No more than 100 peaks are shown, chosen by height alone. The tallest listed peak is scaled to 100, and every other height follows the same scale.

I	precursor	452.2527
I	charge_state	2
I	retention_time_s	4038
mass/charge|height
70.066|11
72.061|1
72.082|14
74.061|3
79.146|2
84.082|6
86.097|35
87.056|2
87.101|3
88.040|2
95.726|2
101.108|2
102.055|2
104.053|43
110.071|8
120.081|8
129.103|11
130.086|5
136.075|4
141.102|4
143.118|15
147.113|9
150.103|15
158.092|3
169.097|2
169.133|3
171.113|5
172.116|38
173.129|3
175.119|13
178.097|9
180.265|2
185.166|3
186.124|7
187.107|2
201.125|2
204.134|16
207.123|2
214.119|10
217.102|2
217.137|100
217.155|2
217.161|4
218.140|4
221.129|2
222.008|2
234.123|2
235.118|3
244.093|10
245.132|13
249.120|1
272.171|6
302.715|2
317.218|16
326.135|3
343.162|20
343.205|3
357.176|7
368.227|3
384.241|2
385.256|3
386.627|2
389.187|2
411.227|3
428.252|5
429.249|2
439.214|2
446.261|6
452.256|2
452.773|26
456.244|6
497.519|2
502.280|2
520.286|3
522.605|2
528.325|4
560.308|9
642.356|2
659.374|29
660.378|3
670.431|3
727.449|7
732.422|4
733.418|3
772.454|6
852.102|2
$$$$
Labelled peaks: 147.11 [y1+]; 204.13 [y2+]; 317.22 [y3+]; 446.26 [y4+]; 560.31 [y5+]; 659.37 [y6+]; 772.45 [y7+]; 245.13 [b2+]; 129.10 [y1-H2O+]; 130.09 [y1-NH3+]; 186.12 [y2-H2O+]; 187.11 [y2-NH3+]; 428.25 [y4-H2O+]; 217.14 [a2+]; 452.26 [prec++]; 143.12 [LG-CO internal]; 171.11 [LG internal]; 214.12 [VN internal]; 244.09 [NE internal]; 343.16 [VNE internal]; 357.18 [NEL internal]; 456.24 [IVNE internal]; 72.08 [V immonium]; 84.08 [K-NH3 immonium]; 86.10 [L/I immonium]; 87.06 [N immonium]; 101.11 [K immonium]; 102.06 [E immonium]; 104.05 [M immonium]; 87.10 [L/I immonium iso1]; 218.14 [a2+ iso1]; 660.38 [y6+ iso1]
Best hit: MIVNELGK 0.99
Theoretical neutral mass: 902.4895 Da; Precursor mass error: +1.4 ppm; Bonds covered: 7 of 7; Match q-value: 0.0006; Source protein: Eukaryotic translation initiation factor 3 subunit L (eif-3.L, Q95QW0); Position in protein: 468-475; Stretches of unproven order: none

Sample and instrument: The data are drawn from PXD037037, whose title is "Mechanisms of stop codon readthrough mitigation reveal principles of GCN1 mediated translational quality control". Species listed for the study: Caenorhabditis elegans and Homo sapiens. Protease: trypsin. MS2 spectra: HCD, acquired on Q Exactive HF.